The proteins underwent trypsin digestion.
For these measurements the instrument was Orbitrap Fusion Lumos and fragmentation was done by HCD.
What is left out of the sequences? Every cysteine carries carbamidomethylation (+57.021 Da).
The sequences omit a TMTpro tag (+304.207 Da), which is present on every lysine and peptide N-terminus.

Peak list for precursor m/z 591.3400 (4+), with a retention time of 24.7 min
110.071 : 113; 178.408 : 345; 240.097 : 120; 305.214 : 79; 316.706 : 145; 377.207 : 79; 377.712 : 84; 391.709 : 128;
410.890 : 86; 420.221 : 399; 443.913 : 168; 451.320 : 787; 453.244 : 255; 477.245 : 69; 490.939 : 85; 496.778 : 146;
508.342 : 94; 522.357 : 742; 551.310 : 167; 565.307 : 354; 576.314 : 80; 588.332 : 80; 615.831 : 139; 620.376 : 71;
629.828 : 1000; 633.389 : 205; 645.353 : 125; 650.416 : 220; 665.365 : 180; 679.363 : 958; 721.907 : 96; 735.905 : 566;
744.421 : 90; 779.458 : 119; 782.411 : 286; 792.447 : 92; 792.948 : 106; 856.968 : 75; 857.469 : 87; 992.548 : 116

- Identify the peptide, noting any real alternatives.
  #1 GPEGHPLHEVLLEQAK	confident

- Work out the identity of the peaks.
  629.828 -> b9++ | 679.363 -> b10++ | 451.320 -> y1 | 522.357 -> y2 | 735.905 -> b11++ | 420.221 -> b9+++ | 565.307 -> b8++ | 782.411 -> b5 | 453.244 -> b10+++ | 650.416 -> y3 | 633.389 -> y3-NH3 | 496.778 -> b7++ | 391.709 -> b5++ | 645.353 -> b4 | 779.458 -> y4 | 992.548 -> b7 | 110.071 -> imm H | 792.948 -> b12++ 13C | 792.447 -> b12++ | 857.469 -> b13++ 13C | 490.939 -> b11+++ | 576.314 -> internal PLHEV | 588.332 -> b3 | 377.207 -> b8+++ | 305.214 -> whole tag | 856.968 -> b13++ | 477.245 -> internal PLHE

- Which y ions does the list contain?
  y1, y2, y3 and y4.

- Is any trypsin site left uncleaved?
  No, none.

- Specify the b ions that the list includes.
  b3, b4, b5, b7, b8, b9, b10, b11, b12 and b13.

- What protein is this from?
  Complex I intermediate-associated protein 30, mitochondrial (NDUFAF1, Q9Y375), residues 107 to 122.